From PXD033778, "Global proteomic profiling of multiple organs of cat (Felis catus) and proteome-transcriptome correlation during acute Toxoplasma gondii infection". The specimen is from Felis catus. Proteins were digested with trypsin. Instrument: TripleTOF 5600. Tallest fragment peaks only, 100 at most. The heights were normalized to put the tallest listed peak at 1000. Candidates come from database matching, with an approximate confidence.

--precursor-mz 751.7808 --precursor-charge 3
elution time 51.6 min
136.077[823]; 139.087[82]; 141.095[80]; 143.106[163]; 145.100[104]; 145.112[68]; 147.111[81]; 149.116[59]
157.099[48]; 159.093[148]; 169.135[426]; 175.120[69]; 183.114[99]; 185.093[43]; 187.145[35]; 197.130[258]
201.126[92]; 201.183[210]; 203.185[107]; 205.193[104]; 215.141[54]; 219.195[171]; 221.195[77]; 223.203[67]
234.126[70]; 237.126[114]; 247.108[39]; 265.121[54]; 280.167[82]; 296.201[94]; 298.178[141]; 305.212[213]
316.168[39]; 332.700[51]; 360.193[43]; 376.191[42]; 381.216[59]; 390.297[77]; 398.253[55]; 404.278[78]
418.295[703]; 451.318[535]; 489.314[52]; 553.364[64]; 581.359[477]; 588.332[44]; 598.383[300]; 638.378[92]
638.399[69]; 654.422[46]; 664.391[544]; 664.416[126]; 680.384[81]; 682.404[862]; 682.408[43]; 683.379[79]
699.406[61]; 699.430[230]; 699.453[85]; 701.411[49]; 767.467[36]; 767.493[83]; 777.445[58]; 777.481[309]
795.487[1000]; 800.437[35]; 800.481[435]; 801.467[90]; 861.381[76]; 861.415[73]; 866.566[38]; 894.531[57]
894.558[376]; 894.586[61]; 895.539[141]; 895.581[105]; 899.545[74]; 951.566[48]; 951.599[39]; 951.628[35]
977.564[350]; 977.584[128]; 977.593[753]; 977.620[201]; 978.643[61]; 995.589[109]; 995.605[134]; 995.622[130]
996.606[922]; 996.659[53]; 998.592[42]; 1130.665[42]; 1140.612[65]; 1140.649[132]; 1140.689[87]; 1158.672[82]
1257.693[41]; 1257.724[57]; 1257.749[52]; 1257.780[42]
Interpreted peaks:
y1 +K(itraq8): 451.318
y2 +F: 598.383
y3 +T: 699.430
y4 +T: 800.481
y5 +V: 899.545
y6 +P: 996.606
y9^2 +TYV: 680.384
b1 +(itraq8)-L: 418.295
b2 +Y: 581.359
b3 +T: 682.408
b4 +L: 795.487
b5 +V: 894.558
b6 +T: 995.605
b7 +Y: 1158.672
b8 +V: 1257.749
b3-18: 664.391
b4-18: 777.481
b6-18: 977.593
b7-18: 1140.649
a1: 390.297
a2: 553.364
a3: 654.422
a4: 767.493
a5: 866.566
internal VP-28: 169.135
internal VP: 197.130
internal YVP: 360.193
imm(Y): 136.077
intact tag: 305.212
Candidate: (itraq8)-LYTLVTYVPVTTFK(itraq8), near certain
Error: -3.4 ppm; Backbone bonds with an ion: 13 of 13; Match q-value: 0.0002; Precursor neutral mass: 2252.321 Da